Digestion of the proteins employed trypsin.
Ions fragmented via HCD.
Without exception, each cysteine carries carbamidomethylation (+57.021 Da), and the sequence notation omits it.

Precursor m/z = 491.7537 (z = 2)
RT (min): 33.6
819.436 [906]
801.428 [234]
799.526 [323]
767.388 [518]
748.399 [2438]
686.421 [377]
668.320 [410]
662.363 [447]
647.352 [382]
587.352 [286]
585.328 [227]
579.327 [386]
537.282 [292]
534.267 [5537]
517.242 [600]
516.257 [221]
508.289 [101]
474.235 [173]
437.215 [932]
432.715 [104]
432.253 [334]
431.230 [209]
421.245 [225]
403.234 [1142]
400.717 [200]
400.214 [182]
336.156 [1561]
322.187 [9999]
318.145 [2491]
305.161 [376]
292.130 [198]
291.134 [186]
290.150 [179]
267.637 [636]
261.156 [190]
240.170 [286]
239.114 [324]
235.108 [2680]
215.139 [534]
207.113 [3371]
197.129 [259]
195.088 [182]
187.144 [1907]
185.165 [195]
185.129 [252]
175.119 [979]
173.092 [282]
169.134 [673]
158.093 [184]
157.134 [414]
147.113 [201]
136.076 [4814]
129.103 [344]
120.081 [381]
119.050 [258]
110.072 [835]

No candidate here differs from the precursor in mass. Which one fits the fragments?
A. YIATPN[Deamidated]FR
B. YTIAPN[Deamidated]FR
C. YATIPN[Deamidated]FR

C - YATIPN[Deamidated]FR.

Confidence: 0.99
Explained peaks:
mz,ion
120.08,immonium F
136.08,immonium Y
158.09,y1-17
173.09,internal-AT
175.12,y1
187.14,internal-TI-28
197.13,internal-TI-18
207.11,a2
215.14,internal-TI
235.11,b2
267.64,y4^2+
305.16,y2-17
318.15,b3-18
322.19,y2
336.16,b3
431.23,b4-18
437.22,y3
516.26,y4-18
517.24,y4-17
534.27,y4
647.35,y5
748.40,y6
801.43,y7-18
819.44,y7